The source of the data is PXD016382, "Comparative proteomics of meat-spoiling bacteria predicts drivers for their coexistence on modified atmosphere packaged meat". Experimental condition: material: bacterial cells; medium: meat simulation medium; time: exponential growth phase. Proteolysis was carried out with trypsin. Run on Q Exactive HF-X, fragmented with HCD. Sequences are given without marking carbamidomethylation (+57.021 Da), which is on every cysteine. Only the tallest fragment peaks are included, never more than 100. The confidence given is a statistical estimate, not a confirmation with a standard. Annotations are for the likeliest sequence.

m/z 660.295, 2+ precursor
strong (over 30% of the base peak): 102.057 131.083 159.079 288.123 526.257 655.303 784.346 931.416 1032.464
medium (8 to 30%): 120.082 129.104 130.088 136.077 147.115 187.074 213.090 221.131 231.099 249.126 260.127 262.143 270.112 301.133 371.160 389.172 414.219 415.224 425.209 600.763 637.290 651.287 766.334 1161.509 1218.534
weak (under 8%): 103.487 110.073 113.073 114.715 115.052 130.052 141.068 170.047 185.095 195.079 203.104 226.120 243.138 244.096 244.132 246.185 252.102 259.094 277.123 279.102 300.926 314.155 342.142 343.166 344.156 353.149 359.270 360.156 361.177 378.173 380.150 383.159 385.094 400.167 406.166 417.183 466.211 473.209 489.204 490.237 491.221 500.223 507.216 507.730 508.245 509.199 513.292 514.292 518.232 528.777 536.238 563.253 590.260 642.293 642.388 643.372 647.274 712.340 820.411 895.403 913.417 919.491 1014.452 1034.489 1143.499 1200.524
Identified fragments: 159.079 = b2, 1032.464 = y8, 931.416 = y7, 288.123 = b3, 784.346 = y6, 102.057 = immonium E, 526.257 = y4, 655.303 = y5, 131.083 = a2, 425.209 = y3, 262.143 = y2, 147.115 = y1, 187.074 = GE internal, 120.082 = immonium F, 1161.509 = y9, 129.104 = y1-H2O, 371.160 = b4-H2O, 270.112 = b3-H2O, 389.172 = b4, 1218.534 = y10, 231.099 = ET internal, 213.090 = ET-H2O internal, 766.334 = y6-H2O, 249.126 = TF internal, 221.131 = TF-CO internal, 651.287 = prec-H2O++, 637.290 = y5-H2O, 600.763 = y10-H2O++, 260.127 = a3, 136.077 = immonium Y, 130.088 = y1-NH3, 518.232 = b5-H2O, 1143.499 = y9-H2O, 277.123 = FE internal, 1014.452 = y8-H2O, 141.068 = b2-H2O, 507.216 = ETFE internal, 203.104 = ET-CO internal, 466.211 = y7++, 508.245 = y4-H2O, 259.094 = EE internal, 378.173 = ETF internal, 244.132 = y2-H2O, 380.150 = TYD internal, 406.166 = FEE internal, 647.274 = b6-H2O, 536.238 = b5, 507.730 = y8-H2O++, 1200.524 = y10-H2O, 279.102 = YD internal, 361.177 = a4
Sequence: TGETFEETYDK
How sure: 99%
Modifications: none | Chemical formula: C57H82N12O24 | Theoretical neutral mass: 1318.5565 Da | Backbone bonds with an ion: 10 of 10 | Protein: NADH oxidase (CKN69_08080, A0A7Z8G4T1) | Residues: 96-106